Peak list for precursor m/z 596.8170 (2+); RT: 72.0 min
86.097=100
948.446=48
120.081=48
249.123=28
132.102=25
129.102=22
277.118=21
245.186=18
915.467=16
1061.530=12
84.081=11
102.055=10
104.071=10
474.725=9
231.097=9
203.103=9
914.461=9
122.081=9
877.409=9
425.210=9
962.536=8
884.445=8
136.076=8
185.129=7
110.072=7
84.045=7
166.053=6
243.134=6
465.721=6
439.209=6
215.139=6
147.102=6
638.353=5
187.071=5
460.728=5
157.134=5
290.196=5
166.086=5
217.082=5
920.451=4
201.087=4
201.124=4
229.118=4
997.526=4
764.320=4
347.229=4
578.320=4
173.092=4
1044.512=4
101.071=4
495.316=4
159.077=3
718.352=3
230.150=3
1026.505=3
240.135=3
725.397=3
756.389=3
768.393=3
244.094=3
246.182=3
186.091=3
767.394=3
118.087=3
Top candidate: TEM(+15.99)ERTLALL, 0.99
Modified residues: oxidation on M3 | Elemental formula: C50H89N13O18S | Theoretical neutral mass: 1191.6169 Da | Precursor error: +2.1 ppm | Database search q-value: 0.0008 | From protein: Glucose-induced degradation protein 8 homolog (GID8, Q9NWU2) | Location: 141-150 | Species: Homo sapiens
Labelled peaks:
86.097=100 [imm L/I]
948.446=48 [b(8)+]
120.081=48 [n/a]
249.123=28 [n/a]
132.102=25 [y(1)+]
129.102=22 [n/a]
277.118=21 [n/a]
245.186=18 [y(2)+]
915.467=16 [n/a]
1061.530=12 [b(9)+]
84.081=11 [n/a]
102.055=10 [imm E]
104.071=10 [n/a]
474.725=9 [b(8)++]
231.097=9 [b(2)+]
203.103=9 [a(2)+]
914.461=9 [n/a]
122.081=9 [n/a]
877.409=9 [b(7)+]
425.210=9 [n/a]
962.536=8 [y(8)+]
884.445=8 [b(8)-CH4SO+]
136.076=8 [n/a]
185.129=7 [int(LA)]
110.072=7 [n/a]
84.045=7 [imm E-H2O]
166.053=6 [n/a]
243.134=6 [n/a]
465.721=6 [b(8)-H2O++]
439.209=6 [b(7)++]
215.139=6 [int(TL)]
147.102=6 [n/a]
638.353=5 [n/a]
187.071=5 [n/a]
460.728=5 [n/a]
157.134=5 [int(LA-CO)]
290.196=5 [n/a]
166.086=5 [n/a]
217.082=5 [n/a]
920.451=4 [a(8)+]
201.087=4 [n/a]
201.124=4 [n/a]
229.118=4 [n/a]
997.526=4 [b(9)-CH4SO+]
764.320=4 [b(6)+]
347.229=4 [n/a]
578.320=4 [n/a]
173.092=4 [n/a]
1044.512=4 [b(9)-NH3+]
101.071=4 [n/a]
495.316=4 [n/a]
159.077=3 [n/a]
718.352=3 [n/a]
230.150=3 [n/a]
1026.505=3 [n/a]
240.135=3 [n/a]
725.397=3 [n/a]
756.389=3 [n/a]
768.393=3 [n/a]
244.094=3 [n/a]
246.182=3 [n/a]
186.091=3 [n/a]
767.394=3 [n/a]
118.087=3 [n/a]
Looks chimeric with: FEFEYQTKV [z=2] - y(1)+ 118.087; y(2)+ 246.182; b(2)+ 277.118; y(3)+ 347.229; y(5)+ 638.353; y(6)+ 767.394; y(7)+ 914.461

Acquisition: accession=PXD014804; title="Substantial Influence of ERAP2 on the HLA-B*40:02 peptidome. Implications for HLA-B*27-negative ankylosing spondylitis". Source organism: Homo sapiens. Experimental condition: strain: HMy2.C1R transfected with HLA-B*40:02; material: B lymphoblastoid cells; extract: HLA class I-bound peptides (W6/32 immunoaffinity, acid elution). Sample preparation did not include digestion with a protease. Data were collected with HCD fragmentation on Q Exactive.